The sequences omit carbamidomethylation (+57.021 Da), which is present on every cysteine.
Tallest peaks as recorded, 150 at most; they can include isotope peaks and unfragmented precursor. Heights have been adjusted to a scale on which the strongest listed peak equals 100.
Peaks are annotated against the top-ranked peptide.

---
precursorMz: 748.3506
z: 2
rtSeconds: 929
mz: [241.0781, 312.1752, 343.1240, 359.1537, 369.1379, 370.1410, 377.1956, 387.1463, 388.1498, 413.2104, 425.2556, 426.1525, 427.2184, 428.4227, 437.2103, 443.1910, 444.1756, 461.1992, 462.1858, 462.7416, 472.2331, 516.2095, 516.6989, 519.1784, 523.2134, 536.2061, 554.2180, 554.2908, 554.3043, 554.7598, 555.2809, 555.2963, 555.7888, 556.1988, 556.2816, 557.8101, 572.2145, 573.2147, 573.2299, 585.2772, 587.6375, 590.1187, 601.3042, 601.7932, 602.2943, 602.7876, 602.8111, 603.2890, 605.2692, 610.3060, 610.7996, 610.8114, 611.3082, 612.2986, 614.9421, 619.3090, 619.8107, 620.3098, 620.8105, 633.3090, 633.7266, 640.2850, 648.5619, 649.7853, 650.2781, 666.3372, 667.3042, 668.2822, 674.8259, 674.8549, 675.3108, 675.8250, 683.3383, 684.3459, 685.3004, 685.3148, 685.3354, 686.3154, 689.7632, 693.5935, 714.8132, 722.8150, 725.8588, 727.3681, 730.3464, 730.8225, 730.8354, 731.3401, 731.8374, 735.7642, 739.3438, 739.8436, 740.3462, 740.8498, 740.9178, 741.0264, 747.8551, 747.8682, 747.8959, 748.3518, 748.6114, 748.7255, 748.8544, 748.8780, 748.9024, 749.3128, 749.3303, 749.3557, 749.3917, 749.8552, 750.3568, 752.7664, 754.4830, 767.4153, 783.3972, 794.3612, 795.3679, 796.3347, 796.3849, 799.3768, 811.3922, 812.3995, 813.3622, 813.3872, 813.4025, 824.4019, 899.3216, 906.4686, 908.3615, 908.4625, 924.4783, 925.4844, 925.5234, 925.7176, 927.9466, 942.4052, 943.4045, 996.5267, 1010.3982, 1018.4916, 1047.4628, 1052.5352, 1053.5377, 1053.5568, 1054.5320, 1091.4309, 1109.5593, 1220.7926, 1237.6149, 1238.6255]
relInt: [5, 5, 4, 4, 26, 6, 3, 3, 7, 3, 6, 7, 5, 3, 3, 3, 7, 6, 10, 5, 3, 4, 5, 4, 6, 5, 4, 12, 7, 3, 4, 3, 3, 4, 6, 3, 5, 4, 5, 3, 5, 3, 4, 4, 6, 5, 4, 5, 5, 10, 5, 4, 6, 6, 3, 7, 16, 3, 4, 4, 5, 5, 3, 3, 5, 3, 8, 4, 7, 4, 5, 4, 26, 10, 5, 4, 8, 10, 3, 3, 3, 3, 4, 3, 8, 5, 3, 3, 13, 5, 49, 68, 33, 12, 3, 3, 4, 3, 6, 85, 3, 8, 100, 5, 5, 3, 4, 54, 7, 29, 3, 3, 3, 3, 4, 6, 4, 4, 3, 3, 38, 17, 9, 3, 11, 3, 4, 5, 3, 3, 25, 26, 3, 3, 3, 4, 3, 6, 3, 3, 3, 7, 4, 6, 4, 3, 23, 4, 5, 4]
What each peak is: y2 at 312.1752, y3 at 425.2556, y4 at 554.3043, y5 at 683.3383, y6 at 811.3922, y7 at 924.4783, y7^2 at 462.7416, y8 at 1052.5352, y9 at 1109.5593, y9^2 at 555.2809, y10 at 1237.6149, y10^2 at 619.3090, b3 at 387.1463, b6 at 685.3148, b7 at 813.3622, b8 at 942.4052, y6-17 at 794.3612, y7-18 at 906.4686, y10-18^2 at 610.3060, y10-17^2 at 610.7996, y11-18^2 at 674.8259, y11-17^2 at 675.3108, b2-18 at 241.0781, b3-18 at 369.1379, b4-18 at 426.1525, b5-18 at 554.2180, b6-18 at 667.3042, b6-17 at 668.2822, b7-17 at 796.3347, a3 at 359.1537, p-18^2 at 739.3438, p-17^2 at 739.8436, p^2 at 748.3518, b3-18 M+1 at 370.1410, y10-18^2 M+1 at 610.8114, y10-18^2 M+2 at 611.3082, y5 M+1 at 684.3459, p-17^2 M+1 at 740.3462, p-17^2 M+2 at 740.8498, p^2 M+1 at 748.8544, y6-17 M+1 at 795.3679, y6 M+1 at 812.3995, y6 M+2 at 813.4025, y7 M+1 at 925.4844, b8 M+1 at 943.4045, y8 M+1 at 1053.5377, y8 M+2 at 1054.5320, y10 M+1 at 1238.6255
ID: EEQGQLQEELHR
Est. probability: 99%
Monoisotopic mass: 1494.7063 Da
Mass error: -13.1 ppm
Share of listed intensity explained: 58%
Backbone bonds with an ion: 9 of 11

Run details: Recorded for this sample: organism: Macaca fascicularis; material: sperm. The sample was digested using trypsin. These spectra were measured on timsTOF Pro.